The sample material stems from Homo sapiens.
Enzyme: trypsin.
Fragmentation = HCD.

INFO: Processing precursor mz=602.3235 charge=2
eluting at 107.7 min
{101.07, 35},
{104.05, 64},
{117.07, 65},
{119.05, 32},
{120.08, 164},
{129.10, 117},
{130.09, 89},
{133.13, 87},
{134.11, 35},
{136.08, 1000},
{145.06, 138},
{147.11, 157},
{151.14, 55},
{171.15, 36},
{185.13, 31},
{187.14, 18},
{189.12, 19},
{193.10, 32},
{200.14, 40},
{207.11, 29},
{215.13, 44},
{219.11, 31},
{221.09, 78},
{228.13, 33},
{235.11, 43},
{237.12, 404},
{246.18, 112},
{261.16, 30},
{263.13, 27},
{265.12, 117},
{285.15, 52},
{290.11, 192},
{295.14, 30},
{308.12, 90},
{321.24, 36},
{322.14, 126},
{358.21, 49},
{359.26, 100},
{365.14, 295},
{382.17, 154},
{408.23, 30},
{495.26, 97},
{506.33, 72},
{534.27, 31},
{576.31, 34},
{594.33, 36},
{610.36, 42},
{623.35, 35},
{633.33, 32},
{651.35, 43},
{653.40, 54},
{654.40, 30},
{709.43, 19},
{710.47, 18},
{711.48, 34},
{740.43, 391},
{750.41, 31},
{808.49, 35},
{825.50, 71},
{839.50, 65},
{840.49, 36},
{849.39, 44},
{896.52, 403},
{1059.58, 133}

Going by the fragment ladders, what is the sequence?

Precursor neutral mass is 1202.632 Da (m/z 602.3235, charge state 2+).

y series, C-terminal end first, starting from the mass of water plus a proton (19.018):
y1 147.11: +128.09 = K
y2 246.18: +99.07 = V
y3 359.26: +113.08 = L/I
y4 506.33: +147.07 = F
y5 653.40: +147.07 = F
y6 740.43: +87.03 = S
y7 839.50: +99.07 = V
y8 896.52: +57.02 = G
y9 1059.58: +163.06 = Y
Remaining mass between the last y ion and MH+: 144.06 = maybe G + S; order not shown

b ions in order from the N-terminus, measured from a proton (1.007):
b 145.06: +144.05 = maybe G + S; order not shown
b 308.12: +163.06 = Y
b 365.14: +57.02 = G

That gives (144.05 Da)YGVSFFLVK; these steps do not settle the rest. Mass does not tell L from I, so L stands for either.

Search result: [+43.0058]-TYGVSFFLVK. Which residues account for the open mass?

144.05 Da is [+43.0058]-T, whose residues add up to 144.053.
Its calculated mass is 1202.634 Da, and the precursor gives 1202.632.

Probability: 99%
Ion assignments: 117.07 is a1 | 120.08 is F immonium | 129.10 is y1-H2O | 130.09 is y1-NH3 | 136.08 is Y immonium | 145.06 is b1 | 147.11 is y1 | 193.10 is internal-YG-CO | 207.11 is internal-SF-CO | 221.09 is internal-YG | 235.11 is internal-SF | 246.18 is y2 | 261.16 is internal-FL | 290.11 is b2-H2O | 295.14 is internal-FF | 308.12 is b2 | 359.26 is y3 | 365.14 is b3 | 382.17 is internal-SFF | 408.23 is internal-FFL | 495.26 is internal-SFFL | 506.33 is y4 | 653.40 is y5 | 740.43 is y6 | 839.50 is y7 | 896.52 is y8 | 1059.58 is y9